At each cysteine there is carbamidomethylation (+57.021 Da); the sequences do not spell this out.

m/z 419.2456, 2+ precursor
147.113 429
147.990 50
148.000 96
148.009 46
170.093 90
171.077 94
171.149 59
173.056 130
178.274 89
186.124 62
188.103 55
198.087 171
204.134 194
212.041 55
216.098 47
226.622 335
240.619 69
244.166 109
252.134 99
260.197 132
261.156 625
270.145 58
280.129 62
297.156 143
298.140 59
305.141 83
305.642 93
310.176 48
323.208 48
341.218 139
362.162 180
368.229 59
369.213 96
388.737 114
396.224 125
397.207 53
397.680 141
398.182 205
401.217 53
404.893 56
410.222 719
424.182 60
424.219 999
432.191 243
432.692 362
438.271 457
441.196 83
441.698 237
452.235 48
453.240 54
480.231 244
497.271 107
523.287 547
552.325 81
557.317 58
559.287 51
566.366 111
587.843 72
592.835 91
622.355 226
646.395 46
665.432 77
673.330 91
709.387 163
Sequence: (+43.01)-EVKPPPK
Certainty: very likely, 85%
Not ruled out: none found
Modified residues: carbamylation on the N-terminus | Theoretical neutral mass: 836.4756 Da | Bond coverage: 6 of 6 | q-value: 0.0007 | Measured neutral mass: 836.477 Da | Order taken from the database: none
Interpreted peaks:
| m/z | ion |
|---|---|
| 438.271 | y4 |
| 147.113 | y1 |
| 341.218 | y3 |
| 173.056 | b1 |
| 566.366 | y5 |
| 244.166 | y2 |
| 497.271 | b4 |
| 665.432 | y6 |
| 323.208 | y3-18 |

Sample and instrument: The study covers Homo sapiens and Mus musculus. The sample: genotype: JMJD5 catalytically dead mutant. Cleavage enzyme: trypsin. Which instrument and fragmentation? Orbitrap Fusion Lumos and HCD.